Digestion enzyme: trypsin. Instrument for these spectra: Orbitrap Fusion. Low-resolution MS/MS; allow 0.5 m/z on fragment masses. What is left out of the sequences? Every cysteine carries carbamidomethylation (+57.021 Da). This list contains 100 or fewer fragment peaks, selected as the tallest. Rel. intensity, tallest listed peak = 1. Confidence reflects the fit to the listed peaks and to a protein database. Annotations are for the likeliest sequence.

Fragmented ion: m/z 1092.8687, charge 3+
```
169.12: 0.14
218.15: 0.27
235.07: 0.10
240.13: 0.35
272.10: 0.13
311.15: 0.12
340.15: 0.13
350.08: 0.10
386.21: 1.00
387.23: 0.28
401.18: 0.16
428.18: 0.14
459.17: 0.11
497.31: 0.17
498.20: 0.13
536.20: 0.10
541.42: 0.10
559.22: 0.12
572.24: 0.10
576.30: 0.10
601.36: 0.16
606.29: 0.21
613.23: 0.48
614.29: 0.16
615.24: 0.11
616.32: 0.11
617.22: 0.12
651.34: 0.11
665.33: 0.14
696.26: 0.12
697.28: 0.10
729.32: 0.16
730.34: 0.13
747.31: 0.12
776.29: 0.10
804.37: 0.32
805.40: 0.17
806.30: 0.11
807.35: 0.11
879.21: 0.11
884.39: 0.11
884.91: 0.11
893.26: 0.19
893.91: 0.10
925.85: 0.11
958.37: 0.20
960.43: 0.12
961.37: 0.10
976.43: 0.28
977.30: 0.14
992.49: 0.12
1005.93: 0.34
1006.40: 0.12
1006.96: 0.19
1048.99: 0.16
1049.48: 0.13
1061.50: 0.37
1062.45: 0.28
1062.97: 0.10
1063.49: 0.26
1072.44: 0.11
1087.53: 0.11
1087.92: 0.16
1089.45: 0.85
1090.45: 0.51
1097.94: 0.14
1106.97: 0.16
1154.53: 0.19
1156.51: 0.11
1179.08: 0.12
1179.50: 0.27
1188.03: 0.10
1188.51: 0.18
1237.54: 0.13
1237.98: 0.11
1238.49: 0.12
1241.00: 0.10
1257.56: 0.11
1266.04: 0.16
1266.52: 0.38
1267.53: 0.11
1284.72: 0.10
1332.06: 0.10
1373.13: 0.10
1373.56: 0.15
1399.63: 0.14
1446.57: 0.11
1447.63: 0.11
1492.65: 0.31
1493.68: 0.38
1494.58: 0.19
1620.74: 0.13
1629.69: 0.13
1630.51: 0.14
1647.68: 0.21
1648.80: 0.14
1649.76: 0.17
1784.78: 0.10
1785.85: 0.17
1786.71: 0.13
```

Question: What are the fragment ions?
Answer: 218.15 -> y2, 272.10 -> b2, 386.21 -> y4, 387.23 -> y4 isotope, 401.18 -> b3, 613.23 -> b5, 614.29 -> b5 isotope, 616.32 -> y6, 729.32 -> y7-H2O, 747.31 -> y7, 776.29 -> b6, 804.37 -> y8, 805.40 -> y8 isotope, 958.37 -> b8-H2O, 976.43 -> b8, 977.30 -> b8 isotope, 1005.93 -> b18^2, 1049.48 -> y10-NH3, 1061.50 -> a9, 1062.97 -> b19^2, 1072.44 -> b9-NH3, 1089.45 -> b9, 1090.45 -> b9 isotope, 1188.03 -> b21^2, 1237.54 -> b22^2, 1257.56 -> b11, 1266.52 -> y12, 1267.53 -> y12 isotope, 1399.63 -> b13, 1492.65 -> y14, 1629.69 -> y15, 1630.51 -> y15 isotope, 1784.78 -> b16

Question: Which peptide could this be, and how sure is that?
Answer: DREPDYLSIPAAAFTHPEISYVGMTEPAAK, probability 99%

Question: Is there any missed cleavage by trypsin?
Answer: 1 found, after R2.